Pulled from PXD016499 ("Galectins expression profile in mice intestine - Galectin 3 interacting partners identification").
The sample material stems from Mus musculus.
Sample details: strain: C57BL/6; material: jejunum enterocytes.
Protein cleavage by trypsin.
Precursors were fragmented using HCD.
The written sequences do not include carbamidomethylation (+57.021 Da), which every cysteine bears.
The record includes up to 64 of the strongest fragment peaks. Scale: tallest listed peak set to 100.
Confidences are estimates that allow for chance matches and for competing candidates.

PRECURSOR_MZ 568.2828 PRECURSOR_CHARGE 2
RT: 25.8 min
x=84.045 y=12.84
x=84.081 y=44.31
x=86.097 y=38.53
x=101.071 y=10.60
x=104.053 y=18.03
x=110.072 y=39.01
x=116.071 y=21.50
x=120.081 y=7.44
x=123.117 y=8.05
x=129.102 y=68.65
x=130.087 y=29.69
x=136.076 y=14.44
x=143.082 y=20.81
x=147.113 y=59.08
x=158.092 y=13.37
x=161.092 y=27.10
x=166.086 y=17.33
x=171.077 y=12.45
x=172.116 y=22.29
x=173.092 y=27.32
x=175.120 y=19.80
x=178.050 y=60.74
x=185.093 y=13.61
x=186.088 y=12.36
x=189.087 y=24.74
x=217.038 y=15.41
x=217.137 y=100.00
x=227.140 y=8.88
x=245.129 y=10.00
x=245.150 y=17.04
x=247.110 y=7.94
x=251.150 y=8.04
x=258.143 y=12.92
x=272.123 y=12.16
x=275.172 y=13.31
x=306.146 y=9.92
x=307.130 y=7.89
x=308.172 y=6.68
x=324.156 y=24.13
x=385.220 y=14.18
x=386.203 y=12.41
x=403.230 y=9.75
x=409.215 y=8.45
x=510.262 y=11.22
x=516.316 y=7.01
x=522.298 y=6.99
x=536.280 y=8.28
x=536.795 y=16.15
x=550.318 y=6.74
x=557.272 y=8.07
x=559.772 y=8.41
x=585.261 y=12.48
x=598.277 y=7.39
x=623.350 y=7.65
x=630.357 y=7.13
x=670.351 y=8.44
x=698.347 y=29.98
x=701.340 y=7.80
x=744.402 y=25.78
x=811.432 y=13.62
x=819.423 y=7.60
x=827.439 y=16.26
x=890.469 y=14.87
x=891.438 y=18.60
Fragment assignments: {"a2": 217.137, "y1-H2O": 129.102, "y1": 147.113, "immonium K-NH3": 84.081, "immonium L/I": 86.097, "y1-NH3": 130.087, "y6": 744.402, "y7": 891.438, "immonium M": 104.053, "y7-CH4SO": 827.439, "y3-H2O": 385.220, "y2": 275.172, "y2-NH3": 258.143, "immonium Q-NH3": 84.045, "y3-NH3": 386.203, "immonium Q": 101.071, "b2": 245.129, "y3": 403.230, "precursor-NH3^2+": 559.772, "y5": 630.357, "y4": 516.316}
Interpretation: MIM(+15.99)NNIQQK (secure, 99%)
Modifications: oxidation on M3
Elemental formula: C46H82N14O15S2
Calculated mass: 1134.5526 Da
Precursor error: -1.3 ppm
Share of listed intensity explained: 45%
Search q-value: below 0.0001
Protein: SEC24 homolog D, COPII coat complex component (Sec24d, Q6NXL1)
Protein positions: 972-980
Species: Mus musculus
Observed mass: 1134.551 Da